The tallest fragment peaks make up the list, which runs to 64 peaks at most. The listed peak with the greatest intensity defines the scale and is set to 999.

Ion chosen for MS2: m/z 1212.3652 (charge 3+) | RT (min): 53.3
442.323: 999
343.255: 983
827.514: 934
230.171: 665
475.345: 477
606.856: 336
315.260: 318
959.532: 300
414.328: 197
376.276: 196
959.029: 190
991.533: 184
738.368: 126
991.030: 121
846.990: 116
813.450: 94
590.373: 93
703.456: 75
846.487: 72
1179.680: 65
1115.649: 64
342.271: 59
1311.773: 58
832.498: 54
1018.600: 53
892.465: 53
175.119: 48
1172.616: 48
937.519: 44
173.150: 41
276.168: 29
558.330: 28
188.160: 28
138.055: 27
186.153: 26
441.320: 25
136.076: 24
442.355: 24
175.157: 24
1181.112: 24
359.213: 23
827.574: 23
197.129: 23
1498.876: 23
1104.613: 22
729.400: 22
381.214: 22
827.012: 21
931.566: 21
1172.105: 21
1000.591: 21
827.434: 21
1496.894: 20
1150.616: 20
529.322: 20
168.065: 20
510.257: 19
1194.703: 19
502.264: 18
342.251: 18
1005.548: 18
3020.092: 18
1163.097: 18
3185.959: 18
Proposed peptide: [TMT6plex]-GLGLPDTTIPIEC[Carbamidomethyl]QEK[TMT6plex]LVPPSVELDVK[TMT6plex], 0.90
Formula: C155[13C]12H279N34[15N]3O49S
Monoisotopic mass: 3634.0512 Da
Mass error: +6.2 ppm
Explained intensity: 28%
Bonds covered: 11 of 26
Source protein: Titin (Ttn, A2ASS6)
Protein positions: 19278-19304
Peptide ends: one end was not made by the enzyme
Order taken from the database: G1-P10, I11-L17
Fragment annotation:
- 230.17: whole tag
- 475.35: y2
- 606.86: y9^2
- 376.28: y1
- 590.37: y3
- 703.46: y4
- 1115.65: y8
- 1311.77: y10
- 832.50: y5
- 1018.60: y7
- 558.33: y8^2
- 931.57: y6
- 1000.59: y7-18
- 1194.70: b10

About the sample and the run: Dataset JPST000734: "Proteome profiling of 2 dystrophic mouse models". The origin of the sample is Mus musculus. Conditions of this sample: strain: C57BL/6 background; material: tibialis anterior muscle; health: mixed: healthy and Duchenne muscular dystrophy models; multiplexed genotypes: wild type, mdx, mdx52 (3 mice each); fraction: IEF fraction 48. The digesting enzyme was trypsin. Spectra were acquired by HCD fragmentation; the instrument was Q Exactive.